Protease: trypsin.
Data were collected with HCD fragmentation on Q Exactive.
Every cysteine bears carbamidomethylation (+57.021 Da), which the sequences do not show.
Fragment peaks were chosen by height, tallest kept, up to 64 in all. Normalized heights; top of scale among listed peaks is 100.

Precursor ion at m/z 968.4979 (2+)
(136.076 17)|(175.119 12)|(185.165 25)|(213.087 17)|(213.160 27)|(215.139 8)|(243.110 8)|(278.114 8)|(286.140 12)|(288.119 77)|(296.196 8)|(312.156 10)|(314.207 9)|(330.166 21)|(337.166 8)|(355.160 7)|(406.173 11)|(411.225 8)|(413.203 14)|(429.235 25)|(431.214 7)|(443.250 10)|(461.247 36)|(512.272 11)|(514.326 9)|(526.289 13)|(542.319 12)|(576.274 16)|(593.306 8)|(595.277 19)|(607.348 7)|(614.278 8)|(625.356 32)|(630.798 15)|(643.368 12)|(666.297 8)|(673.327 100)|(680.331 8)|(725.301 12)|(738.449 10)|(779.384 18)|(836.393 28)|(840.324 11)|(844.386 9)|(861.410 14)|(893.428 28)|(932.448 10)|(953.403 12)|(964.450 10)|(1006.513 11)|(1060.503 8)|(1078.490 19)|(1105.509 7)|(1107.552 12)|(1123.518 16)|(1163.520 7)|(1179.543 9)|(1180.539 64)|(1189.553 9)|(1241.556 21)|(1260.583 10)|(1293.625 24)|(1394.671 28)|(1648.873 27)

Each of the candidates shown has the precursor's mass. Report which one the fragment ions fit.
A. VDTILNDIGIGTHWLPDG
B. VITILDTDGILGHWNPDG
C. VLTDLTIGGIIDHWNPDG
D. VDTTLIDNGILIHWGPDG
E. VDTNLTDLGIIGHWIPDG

Best fit: C
b and y ions matched to peaks: 5 for A, 6 for B, 14 for C, 4 for D and 2 for E.

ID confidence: secure
Annotated peaks:
  185.165 a2
  213.087 int. PD
  213.160 b2
  215.139 int. LT
  288.119 y3
  296.196 b3-H2O
  312.156 int. LTD-H2O
  314.207 b3
  330.166 int. LTD
  411.225 b4-H2O
  429.235 b4
  431.214 int. TDLT
  443.250 int. LTDL
  514.326 a5
  542.319 b5
  625.356 b6-H2O
  643.368 b6
  725.301 y6
  840.324 y7
  953.403 y8
  1105.509 y10-H2O
  1123.518 y10
  1163.520 y11-NH3
  1180.539 y11
  1293.625 y12
  1394.671 y13
  1648.873 b15